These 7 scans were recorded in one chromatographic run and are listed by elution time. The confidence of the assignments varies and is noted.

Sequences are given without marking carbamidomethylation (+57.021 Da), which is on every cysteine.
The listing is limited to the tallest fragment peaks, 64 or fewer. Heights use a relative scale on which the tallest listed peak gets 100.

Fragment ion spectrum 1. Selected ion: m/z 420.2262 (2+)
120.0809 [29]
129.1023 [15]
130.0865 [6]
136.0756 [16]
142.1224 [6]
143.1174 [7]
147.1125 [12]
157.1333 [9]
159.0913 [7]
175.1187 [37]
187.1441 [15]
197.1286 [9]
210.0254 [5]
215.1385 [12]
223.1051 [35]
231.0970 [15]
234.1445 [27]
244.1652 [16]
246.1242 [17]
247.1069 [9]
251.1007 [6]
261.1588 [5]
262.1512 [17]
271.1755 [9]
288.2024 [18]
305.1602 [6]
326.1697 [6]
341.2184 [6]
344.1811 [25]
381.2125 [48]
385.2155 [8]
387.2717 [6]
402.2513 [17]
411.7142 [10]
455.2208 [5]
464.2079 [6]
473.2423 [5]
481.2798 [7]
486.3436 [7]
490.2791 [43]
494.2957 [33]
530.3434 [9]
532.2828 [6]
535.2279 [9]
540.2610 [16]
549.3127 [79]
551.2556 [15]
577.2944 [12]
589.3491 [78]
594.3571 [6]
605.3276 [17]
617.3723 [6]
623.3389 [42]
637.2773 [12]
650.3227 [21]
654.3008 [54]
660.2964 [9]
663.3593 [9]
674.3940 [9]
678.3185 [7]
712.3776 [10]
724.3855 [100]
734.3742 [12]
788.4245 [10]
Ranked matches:
#1 SYVAMLR, tentative
Explained peaks:
m/z 136.0756: imm Y
m/z 175.1187: y1
m/z 223.1051: a2
m/z 251.1007: b2
m/z 271.1755: y2-NH3
m/z 288.2024: y2
m/z 411.7142: precursor-NH3 2+
m/z 490.2791: y4
m/z 589.3491: y5
Looks chimeric with: LTELFSK/2 at m/z 419.24, with y1 147.1125, b2 215.1385, y2 234.1445, b3 344.1811, y3 381.2125, y4 494.2957, y5 623.3389, y6 724.3855

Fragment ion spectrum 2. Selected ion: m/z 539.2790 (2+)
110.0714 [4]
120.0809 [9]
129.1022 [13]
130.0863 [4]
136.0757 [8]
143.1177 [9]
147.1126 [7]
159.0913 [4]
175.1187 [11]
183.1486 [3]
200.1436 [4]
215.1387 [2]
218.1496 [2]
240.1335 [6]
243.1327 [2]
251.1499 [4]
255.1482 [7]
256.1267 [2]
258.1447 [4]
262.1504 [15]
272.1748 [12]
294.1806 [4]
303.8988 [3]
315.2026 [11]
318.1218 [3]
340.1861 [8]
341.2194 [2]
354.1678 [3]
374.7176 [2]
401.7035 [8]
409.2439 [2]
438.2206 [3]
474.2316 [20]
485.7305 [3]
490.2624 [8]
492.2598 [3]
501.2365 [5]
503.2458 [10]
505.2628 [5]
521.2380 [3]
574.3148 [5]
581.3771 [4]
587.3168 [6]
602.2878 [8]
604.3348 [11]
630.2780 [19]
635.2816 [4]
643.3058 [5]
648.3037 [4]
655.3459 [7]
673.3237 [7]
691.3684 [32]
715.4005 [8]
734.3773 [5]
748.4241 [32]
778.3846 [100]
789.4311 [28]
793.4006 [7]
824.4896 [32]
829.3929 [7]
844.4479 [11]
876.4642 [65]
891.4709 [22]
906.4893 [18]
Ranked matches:
#1 WISSVAVCR, fair
Explained peaks:
m/z 159.0913: imm W
m/z 175.1187: y1
m/z 240.1335: int SVA-H2O
m/z 258.1447: int SVA
m/z 272.1748: a2
m/z 318.1218: y2-NH3
m/z 474.2316: b4
m/z 505.2628: y4
m/z 604.3348: y5
m/z 691.3684: y6
m/z 778.3846: y7
m/z 891.4709: y8

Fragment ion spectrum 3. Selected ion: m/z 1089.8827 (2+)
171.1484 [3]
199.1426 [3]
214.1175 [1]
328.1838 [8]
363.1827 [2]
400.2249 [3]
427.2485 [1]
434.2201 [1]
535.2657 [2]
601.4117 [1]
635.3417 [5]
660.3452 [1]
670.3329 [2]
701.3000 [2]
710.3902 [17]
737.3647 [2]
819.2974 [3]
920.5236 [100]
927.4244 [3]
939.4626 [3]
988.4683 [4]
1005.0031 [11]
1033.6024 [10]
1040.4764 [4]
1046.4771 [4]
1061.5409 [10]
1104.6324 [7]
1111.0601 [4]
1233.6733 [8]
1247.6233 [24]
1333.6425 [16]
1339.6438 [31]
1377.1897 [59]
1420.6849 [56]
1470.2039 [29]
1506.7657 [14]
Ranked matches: unknown

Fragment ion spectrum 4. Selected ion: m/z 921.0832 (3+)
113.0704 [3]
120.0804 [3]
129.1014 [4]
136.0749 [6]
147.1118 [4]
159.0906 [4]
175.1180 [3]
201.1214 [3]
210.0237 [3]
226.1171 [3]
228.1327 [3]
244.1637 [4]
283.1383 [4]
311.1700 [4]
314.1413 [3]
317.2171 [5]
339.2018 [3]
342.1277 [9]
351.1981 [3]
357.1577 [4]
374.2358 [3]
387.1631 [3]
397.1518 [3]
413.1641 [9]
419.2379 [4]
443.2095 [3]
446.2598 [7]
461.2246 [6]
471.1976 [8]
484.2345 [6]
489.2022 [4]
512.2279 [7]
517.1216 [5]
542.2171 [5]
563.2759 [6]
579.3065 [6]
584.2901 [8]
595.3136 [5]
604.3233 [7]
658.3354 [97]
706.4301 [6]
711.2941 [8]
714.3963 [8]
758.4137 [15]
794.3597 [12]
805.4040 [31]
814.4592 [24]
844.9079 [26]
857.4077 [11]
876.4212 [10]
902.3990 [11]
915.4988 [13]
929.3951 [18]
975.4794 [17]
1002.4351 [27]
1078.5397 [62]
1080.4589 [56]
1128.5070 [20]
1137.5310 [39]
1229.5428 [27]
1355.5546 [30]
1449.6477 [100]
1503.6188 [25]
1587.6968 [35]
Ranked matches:
#1 GMGGSVLGVWCAHGEGQCLFPDEAVK, good
Chemical formula: C119H181N33O37S3
Theoretical neutral mass: 2760.2458 Da
Precursor error: -6.5 ppm
Share of listed intensity explained: 37%
Cleavages seen: 7 of 25
Protein: Phosphoribosylformylglycinamidine synthase (PPAR00522_LOCUS18776, A0A7S0YPV6)
Residues whose order the peaks leave open: G1-V9, W10-H13, G14-L19, P21-D22, A24-V25
Explained peaks:
m/z 120.0804: imm F
m/z 129.1014: y1-H2O
m/z 147.1118: y1
m/z 159.0906: imm W
m/z 317.2171: y3
m/z 342.1277: int PDE
m/z 413.1641: int PDEA
m/z 446.2598: y4
m/z 471.1976: b6-H2O
m/z 584.2901: b7-H2O
m/z 658.3354: y6
m/z 805.4040: y7
m/z 1002.4351: y17 2+
m/z 1128.5070: y20-NH3 2+
m/z 1449.6477: y13

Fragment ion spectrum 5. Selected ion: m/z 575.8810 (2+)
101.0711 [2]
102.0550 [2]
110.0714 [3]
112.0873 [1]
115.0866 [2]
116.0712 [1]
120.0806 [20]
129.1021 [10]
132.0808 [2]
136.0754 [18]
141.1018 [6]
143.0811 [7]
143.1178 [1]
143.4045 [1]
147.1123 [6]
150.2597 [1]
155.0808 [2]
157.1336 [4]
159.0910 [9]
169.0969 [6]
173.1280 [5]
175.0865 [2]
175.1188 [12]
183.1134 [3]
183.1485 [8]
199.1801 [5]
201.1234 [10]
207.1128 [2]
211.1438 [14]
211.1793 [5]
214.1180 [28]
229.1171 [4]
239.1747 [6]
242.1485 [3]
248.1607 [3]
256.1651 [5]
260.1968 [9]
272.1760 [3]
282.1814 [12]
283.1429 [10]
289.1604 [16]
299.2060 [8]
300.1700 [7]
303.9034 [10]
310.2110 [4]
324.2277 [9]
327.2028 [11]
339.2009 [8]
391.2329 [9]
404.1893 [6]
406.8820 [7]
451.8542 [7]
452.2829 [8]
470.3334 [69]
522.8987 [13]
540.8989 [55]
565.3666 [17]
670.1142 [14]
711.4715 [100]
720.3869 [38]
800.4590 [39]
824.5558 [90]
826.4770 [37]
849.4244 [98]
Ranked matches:
#1 AAALLGLAPILK, good
Chemical formula: C55H99N13O13
Theoretical neutral mass: 1149.7485 Da
Precursor error: -0.9 ppm
Share of listed intensity explained: 40%
Cleavages seen: 7 of 11
Protein: THO complex subunit 2 N-terminal domain-containing protein (PPAR00522_LOCUS4678, A0A7S0UST2)
Residues whose order the peaks leave open: G6-A8, P9-I10
Explained peaks:
m/z 115.0866: a2
m/z 129.1021: y1-H2O
m/z 143.0811: b2
m/z 147.1123: y1
m/z 214.1180: b3
m/z 242.1485: int GLA
m/z 256.1651: int AAL
m/z 260.1968: y2
m/z 282.1814: int LAP
m/z 299.2060: a4
m/z 324.2277: int PIL
m/z 327.2028: b4
m/z 339.2009: int GLAP
m/z 470.3334: y4
m/z 711.4715: y7
m/z 824.5558: y8

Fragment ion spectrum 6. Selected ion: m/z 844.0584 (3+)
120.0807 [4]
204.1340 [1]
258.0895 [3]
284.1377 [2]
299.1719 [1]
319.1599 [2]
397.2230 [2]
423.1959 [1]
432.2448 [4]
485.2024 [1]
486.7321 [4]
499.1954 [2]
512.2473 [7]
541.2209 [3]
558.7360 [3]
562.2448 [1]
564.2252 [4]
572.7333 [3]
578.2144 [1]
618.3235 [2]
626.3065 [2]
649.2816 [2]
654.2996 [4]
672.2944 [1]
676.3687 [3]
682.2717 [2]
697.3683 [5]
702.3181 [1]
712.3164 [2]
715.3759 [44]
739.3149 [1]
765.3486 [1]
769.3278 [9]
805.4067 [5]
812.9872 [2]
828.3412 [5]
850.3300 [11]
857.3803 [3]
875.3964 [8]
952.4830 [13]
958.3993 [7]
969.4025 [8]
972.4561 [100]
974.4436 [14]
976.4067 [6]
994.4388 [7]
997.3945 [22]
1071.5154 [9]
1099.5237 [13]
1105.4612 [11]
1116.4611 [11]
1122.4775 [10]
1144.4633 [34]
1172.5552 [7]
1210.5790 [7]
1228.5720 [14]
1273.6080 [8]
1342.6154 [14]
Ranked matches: not identified

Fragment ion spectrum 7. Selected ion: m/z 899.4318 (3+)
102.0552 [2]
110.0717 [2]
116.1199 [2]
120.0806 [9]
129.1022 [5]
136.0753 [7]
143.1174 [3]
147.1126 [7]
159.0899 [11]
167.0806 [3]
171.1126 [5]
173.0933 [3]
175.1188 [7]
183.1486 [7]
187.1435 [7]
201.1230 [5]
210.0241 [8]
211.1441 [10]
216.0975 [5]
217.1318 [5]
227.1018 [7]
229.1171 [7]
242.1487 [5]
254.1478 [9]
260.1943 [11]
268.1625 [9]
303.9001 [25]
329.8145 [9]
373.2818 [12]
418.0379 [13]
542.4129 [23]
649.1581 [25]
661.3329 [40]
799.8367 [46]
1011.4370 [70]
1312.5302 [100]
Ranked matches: unassigned

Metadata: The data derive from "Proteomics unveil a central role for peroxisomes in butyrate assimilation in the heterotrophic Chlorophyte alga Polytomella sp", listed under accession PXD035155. Species of origin: Polytomella sp. SAG 198.80. The digesting enzyme was trypsin. These spectra were measured on Q Exactive HF.